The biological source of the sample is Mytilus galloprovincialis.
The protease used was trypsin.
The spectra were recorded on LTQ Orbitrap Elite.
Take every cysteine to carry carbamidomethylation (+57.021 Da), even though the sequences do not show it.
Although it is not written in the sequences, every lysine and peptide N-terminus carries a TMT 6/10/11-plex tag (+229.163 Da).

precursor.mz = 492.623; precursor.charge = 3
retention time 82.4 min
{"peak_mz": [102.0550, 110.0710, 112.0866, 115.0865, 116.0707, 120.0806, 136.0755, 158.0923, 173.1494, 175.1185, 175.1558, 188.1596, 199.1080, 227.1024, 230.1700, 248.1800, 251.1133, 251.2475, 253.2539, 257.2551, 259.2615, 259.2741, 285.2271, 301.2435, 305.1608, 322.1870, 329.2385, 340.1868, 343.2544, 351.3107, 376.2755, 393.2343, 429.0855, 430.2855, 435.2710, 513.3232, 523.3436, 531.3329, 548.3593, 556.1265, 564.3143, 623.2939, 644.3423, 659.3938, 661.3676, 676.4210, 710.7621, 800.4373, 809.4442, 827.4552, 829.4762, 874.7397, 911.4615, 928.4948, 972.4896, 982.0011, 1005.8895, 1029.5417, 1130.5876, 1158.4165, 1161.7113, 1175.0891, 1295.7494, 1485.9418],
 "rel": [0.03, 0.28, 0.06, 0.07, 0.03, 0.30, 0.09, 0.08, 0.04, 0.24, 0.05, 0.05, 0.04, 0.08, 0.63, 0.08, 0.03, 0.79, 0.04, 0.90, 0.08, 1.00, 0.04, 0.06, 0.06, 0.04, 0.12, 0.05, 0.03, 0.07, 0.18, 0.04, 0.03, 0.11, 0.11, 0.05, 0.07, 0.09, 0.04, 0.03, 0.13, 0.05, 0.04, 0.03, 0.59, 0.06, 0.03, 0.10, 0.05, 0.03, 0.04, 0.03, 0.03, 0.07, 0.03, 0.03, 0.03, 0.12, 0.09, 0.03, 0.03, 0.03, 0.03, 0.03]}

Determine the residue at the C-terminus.
Arginine, R.

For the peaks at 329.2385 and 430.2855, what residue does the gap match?
The spacing comes out at 101.0470. That corresponds to threonine (T), residue mass 101.0477.

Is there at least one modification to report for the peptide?
None to report.

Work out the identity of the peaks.
175.12: y1+ +R, 322.19: y2+ +F, 435.27: y3+ +L, 564.31: y4+ +E, 661.37: y5+ +P, 329.24: b1+ +V, 430.29: b2+ +T, 531.33: b3+ +T, 659.39: b4+ +Q, 158.09: y1-NH3+, 305.16: y2-NH3+, 644.34: y5-NH3+, 800.44: y6-NH3+, 928.49: y7-NH3+, 1029.54: y8-NH3+, 1130.59: y9-NH3+, 513.32: b3-H2O+, 301.24: a1+, 340.19: PEL internal, 102.06: imm E, 112.09: imm R-NH3, 120.08: imm F, 230.17: tag ion

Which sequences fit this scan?
#1 VTTQRPELFR, secure

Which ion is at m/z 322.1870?
For m/z 322.1870, the assignment is y2+: the last 2 residues (FR), charge 1+.